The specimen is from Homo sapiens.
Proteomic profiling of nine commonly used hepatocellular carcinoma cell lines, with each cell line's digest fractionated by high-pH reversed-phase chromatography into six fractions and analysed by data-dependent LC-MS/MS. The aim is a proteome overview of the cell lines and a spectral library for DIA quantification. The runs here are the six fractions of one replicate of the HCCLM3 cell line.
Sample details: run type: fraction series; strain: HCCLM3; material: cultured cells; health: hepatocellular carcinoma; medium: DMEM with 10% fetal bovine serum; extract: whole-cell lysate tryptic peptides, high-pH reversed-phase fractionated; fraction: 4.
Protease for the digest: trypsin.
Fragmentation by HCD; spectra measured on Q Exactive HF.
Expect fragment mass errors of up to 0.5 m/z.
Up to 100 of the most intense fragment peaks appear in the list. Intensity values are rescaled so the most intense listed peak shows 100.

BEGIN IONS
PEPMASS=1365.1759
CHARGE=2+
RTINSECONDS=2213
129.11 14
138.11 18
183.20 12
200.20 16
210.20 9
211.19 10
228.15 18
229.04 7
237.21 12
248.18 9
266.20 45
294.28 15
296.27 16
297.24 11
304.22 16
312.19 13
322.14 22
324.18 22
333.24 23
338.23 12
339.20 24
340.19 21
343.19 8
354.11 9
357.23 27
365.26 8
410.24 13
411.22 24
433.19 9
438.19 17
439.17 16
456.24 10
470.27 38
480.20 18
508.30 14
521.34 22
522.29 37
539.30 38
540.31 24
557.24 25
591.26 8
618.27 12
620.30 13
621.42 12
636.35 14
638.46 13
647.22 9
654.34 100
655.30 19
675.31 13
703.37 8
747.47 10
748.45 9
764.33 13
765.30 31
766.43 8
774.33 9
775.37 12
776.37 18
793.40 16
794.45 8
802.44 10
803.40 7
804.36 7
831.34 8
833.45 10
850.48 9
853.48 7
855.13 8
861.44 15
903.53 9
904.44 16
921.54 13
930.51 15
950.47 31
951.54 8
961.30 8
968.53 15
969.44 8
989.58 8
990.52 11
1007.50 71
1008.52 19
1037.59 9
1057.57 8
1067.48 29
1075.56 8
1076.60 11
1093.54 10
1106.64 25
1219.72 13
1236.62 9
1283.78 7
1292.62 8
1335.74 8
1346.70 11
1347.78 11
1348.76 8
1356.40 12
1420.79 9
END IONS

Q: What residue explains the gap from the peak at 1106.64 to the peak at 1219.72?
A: Gap: 113.08 | Match: leucine or isoleucine (L/I) | Residue mass: 113.08

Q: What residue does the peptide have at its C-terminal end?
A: K, lysine.

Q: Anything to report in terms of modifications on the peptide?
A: Yes, modified as follows: carbamidomethylation on C12.

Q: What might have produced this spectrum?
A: QVEVTVHKGDEC[Carbamidomethyl]QLVGPAQPSHWK
Reliability: 0.99
Runners-up: nothing close

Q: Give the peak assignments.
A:
333.24 y_2
470.27 y_3
654.34 y_5
853.48 y_7
950.47 y_8
1007.50 y_9
1106.64 y_10
1219.72 y_11
1037.59 y_18²⁺
228.15 b_2
357.23 b_3
456.24 b_4
793.40 b_7
921.54 b_8
1093.54 b_10
129.11 y_1-H2O
636.35 y_5-H2O
989.58 y_9-H2O
990.52 y_9-NH3
210.20 b_2-H2O
211.19 b_2-NH3
339.20 b_3-H2O
438.19 b_4-H2O
539.30 b_5-H2O
775.37 b_7-H2O
776.37 b_7-NH3
903.53 b_8-H2O
904.44 b_8-NH3
1075.56 b_10-H2O
1076.60 b_10-NH3
200.20 a_2
557.24 y_4 or b_5
765.30 y_6-NH3 or a_7
1356.40 parent-H2O²⁺
655.30 y_5 isotope
794.45 b_7 isotope
951.54 y_8 isotope
1008.52 y_9 isotope

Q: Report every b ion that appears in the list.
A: b2, b3, b4, b7, b8 and b10.

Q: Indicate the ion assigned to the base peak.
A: Ion: y_5. m/z: 654.34. Corresponds to the last 5 residues (PSHWK), charge 1+.